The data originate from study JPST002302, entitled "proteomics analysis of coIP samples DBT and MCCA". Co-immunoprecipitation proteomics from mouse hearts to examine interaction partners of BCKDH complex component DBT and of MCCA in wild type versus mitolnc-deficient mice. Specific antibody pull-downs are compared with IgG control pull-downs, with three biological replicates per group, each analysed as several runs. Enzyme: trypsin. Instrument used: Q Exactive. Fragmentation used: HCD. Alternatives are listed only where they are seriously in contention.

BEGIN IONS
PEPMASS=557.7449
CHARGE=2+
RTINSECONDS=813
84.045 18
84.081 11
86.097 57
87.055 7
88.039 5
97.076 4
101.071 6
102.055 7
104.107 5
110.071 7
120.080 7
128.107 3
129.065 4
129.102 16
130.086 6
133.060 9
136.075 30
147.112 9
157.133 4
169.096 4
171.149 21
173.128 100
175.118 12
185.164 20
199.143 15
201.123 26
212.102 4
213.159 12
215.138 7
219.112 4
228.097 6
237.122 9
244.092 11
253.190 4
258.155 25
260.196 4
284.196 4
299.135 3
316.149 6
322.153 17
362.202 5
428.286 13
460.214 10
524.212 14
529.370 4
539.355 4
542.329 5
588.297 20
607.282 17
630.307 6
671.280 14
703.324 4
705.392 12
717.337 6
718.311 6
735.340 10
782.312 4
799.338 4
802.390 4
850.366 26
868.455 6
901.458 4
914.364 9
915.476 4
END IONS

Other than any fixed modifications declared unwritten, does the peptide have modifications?
Yes, this peptide has oxidation on M8.

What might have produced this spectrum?
SLDQFSDM(+15.99)R
Confidence in the match: confident, 99%
Runners-up: none close

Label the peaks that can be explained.
* 173.128 = a2
* 86.097 = immonium L/I
* 850.366 = y7-CH4SO
* 201.123 = b2
* 258.155 = y2-CH4SO
* 84.045 = immonium Q-NH3
* 322.153 = y2
* 607.282 = y5-CH4SO
* 671.280 = y5
* 524.212 = y4
* 175.118 = y1
* 735.340 = y6-CH4SO
* 460.214 = y4-CH4SO
* 914.364 = y7
* 120.080 = immonium F
* 316.149 = b3
* 101.071 = immonium Q
* 88.039 = immonium D
* 799.338 = y6
* 782.312 = y6-NH3

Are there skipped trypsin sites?
Count: 0.

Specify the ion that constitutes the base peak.
The signal at m/z 173.128 corresponds to a2, namely the first 2 residues (SL), charge 1+, minus CO.

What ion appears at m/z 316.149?
The ion observed at m/z 316.149 is b3. It represents the first 3 residues (SLD), charge 1+.

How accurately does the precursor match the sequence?
Computed m/z 557.7453, giving -0.7 ppm error.